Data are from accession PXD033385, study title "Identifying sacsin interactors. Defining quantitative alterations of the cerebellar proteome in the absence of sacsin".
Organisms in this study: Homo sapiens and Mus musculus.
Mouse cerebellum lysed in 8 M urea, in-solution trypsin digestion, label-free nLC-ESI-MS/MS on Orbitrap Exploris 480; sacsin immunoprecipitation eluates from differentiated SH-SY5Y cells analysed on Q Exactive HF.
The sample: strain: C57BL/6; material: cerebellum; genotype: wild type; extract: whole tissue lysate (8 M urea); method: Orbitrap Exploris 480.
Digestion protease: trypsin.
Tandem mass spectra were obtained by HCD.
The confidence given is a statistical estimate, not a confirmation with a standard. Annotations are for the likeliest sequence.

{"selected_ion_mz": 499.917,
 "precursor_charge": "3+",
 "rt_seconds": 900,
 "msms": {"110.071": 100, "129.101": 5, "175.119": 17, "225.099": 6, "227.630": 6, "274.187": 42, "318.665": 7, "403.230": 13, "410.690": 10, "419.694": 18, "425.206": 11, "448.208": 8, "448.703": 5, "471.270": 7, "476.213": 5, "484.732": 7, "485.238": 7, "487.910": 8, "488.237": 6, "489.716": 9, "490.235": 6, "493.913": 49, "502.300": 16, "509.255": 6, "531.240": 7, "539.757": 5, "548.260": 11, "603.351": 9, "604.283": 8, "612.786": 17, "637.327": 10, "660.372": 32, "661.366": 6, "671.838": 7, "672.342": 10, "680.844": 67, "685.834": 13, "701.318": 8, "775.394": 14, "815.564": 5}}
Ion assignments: 175.12 -> y1+; 274.19 -> y2+; 403.23 -> y3+; 502.30 -> y4+; 603.35 -> y5+; 660.37 -> y6+; 775.39 -> y7+; 637.33 -> y12++; 680.84 -> y13++; 225.10 -> b2+; 318.67 -> b6++; 419.69 -> b8++; 448.21 -> b9++; 548.26 -> b11++; 612.79 -> b12++; 671.84 -> y13-H2O++; 672.34 -> y13-NH3++; 410.69 -> b8-H2O++; 489.72 -> b10-H2O++; 539.76 -> b11-NH3++; 493.91 -> p-H2O+++; 110.07 -> imm(H)
Candidates, best first:
1) HSRTPGSDGTVEVR (99%)
Modified residues: none | Formula: C60H100N22O23 | Monoisotopic mass: 1496.7332 Da | Explained intensity: 79% | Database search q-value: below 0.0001 | Protein: Immunoglobulin superfamily member 21 (Igsf21, Q7TNR6)